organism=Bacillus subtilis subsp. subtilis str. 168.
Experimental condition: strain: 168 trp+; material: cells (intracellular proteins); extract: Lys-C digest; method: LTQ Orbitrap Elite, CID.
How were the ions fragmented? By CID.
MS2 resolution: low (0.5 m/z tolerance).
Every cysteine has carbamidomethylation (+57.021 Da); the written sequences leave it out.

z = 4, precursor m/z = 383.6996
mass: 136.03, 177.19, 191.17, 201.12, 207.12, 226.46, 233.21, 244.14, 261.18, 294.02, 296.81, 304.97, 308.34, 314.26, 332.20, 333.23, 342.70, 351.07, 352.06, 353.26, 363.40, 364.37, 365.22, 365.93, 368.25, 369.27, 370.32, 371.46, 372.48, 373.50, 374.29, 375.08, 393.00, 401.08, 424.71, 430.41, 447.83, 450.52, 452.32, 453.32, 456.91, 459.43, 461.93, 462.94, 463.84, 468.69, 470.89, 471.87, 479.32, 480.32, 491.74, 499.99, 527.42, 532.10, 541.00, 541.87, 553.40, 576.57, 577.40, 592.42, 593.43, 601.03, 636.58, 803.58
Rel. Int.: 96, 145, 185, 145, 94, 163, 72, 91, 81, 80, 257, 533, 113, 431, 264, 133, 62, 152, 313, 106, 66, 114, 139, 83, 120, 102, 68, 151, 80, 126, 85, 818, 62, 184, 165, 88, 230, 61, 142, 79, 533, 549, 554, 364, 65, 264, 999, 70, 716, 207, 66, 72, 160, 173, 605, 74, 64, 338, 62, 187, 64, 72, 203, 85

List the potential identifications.
RSHAYTSHLFANK (confidence 99%)

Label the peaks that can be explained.
y2 at 261.18, y3 at 332.20, y4 at 479.32, y5 at 592.42, y5^2+ at 296.81, y6^2+ at 365.22, y9^2+ at 541.00, y10^2+ at 576.57, b3^2+ at 191.17, b4 at 452.32, b7 at 803.58, b8^2+ at 470.89, b9^2+ at 527.42, b9^3+ at 352.06, b10^2+ at 601.03, b11^2+ at 636.58, y8-H2O^2+ at 450.52, b8-H2O^2+ at 461.93, y3-H2O or b8^3+ at 314.26, y8^2+ or y12^3+ at 459.43, Imm-Y at 136.03, y4 isotope at 480.32, y5 isotope at 593.43

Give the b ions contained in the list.
b3, b4, b7, b8, b9, b10 and b11.

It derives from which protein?
Large ribosomal subunit protein bL35 (rpmI, P55874), residues 24 to 36.